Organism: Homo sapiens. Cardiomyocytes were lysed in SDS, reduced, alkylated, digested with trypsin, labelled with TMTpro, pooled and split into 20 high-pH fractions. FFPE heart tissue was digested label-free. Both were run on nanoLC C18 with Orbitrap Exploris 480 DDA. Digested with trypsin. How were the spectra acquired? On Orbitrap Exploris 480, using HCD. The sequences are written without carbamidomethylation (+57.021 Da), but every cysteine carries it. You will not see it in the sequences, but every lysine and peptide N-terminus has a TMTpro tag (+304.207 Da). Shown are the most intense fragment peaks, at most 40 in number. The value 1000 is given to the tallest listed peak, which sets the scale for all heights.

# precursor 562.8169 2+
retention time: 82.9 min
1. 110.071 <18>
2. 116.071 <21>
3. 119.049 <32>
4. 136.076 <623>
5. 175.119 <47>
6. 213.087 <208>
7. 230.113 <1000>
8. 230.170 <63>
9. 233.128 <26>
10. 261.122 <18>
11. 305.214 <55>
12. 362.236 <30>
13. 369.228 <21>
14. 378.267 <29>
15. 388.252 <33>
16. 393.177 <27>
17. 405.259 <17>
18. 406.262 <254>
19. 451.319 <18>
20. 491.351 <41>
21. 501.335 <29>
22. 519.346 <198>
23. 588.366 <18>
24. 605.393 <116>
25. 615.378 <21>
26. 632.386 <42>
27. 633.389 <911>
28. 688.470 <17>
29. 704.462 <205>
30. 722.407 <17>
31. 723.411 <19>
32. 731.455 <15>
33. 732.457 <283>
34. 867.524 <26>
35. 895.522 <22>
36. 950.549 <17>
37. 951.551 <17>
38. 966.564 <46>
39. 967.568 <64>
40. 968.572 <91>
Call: TINVYPN
Confidence in the match: fairly high, 95%
Formula: C45[13C]7H82N10[15N]2O15
Matched intensity: 86%
Bond coverage: 5 of 6
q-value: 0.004
Protein: NADH dehydrogenase [ubiquinone] 1 beta subcomplex subunit 4 (NDUFB4, O95168)
Cleavage: one end was not made by the enzyme
Peaks accounted for:
m/z 230.113: y2
m/z 393.177: y3
m/z 406.262: b1
m/z 519.346: b2
m/z 633.389: b3
m/z 732.457: b4
m/z 895.522: b5
m/z 213.087: y2-17
m/z 501.335: b2-18
m/z 615.378: b3-18
m/z 378.267: a1
m/z 491.351: a2
m/z 605.393: a3
m/z 704.462: a4
m/z 867.524: a5
m/z 233.128: YP-28 internal
m/z 261.122: YP internal
m/z 136.076: imm. Y
m/z 305.214: whole tag